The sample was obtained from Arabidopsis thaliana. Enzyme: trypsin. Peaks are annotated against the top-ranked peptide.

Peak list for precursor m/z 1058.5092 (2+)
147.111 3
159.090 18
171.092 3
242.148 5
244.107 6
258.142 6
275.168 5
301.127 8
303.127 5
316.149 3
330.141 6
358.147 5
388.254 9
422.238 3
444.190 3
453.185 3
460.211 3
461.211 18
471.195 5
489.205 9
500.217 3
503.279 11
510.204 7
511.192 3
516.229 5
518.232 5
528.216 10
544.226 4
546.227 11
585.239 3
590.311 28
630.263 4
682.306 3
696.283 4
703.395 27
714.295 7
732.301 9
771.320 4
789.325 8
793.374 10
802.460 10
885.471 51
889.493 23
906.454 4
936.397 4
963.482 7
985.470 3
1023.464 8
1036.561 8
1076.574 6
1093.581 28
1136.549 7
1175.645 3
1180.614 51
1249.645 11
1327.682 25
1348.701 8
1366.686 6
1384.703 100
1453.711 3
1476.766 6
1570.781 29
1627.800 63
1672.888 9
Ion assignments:
1384.703 y13
1627.800 y15
1180.614 y11
1570.781 y14
1093.581 y10
590.311 y5
703.395 y6
1327.682 y12
889.493 y8
461.211 a5
159.090 immonium W
546.227 b6
503.279 y4
528.216 b6-18
802.460 y7
388.254 y3
489.205 b5
732.301 b7
1036.561 y9
789.325 b8
301.127 internal-GGW
714.295 b7-18
258.142 y2-17
244.107 internal-GW
1366.686 y13-18
358.147 internal-GGWG
471.195 b5-18
275.168 y2
242.148 internal-LQ
303.127 b4
518.232 a6
771.320 b8-18
936.397 b9
147.111 y1
316.149 internal-LSD
Rank 1: STGGWGWGFSGFSVLSDLQK
Match probability: 0.99
Other contenders: none
Modifications: none; Molecular formula: C98H138N24O29; Share of listed intensity explained: 75%; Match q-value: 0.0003; Measured neutral mass: 2115.004 Da; Stretches of unproven order: S1-G4